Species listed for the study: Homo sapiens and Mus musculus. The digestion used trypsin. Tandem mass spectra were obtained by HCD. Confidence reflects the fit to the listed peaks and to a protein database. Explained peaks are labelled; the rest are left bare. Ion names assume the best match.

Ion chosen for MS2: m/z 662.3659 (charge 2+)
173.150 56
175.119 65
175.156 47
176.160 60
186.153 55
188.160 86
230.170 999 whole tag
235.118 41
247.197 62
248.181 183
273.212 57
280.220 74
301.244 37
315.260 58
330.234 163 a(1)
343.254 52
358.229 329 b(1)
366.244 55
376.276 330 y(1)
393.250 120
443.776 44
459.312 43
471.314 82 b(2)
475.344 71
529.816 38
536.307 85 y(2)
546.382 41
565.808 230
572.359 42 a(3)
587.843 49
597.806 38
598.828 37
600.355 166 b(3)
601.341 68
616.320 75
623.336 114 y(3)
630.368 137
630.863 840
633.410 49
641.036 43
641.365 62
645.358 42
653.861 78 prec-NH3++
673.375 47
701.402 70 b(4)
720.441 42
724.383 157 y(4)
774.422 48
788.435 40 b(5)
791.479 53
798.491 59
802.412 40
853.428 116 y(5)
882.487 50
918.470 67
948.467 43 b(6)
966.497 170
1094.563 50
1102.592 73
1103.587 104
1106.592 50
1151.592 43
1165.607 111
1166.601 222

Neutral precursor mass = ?
Applying (m/z − 1.00728) × 2 yields 1322.717 Da.

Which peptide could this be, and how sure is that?
[TMT6plex]-QLETSC[Carbamidomethyl]K[TMT6plex]
Match probability: 90%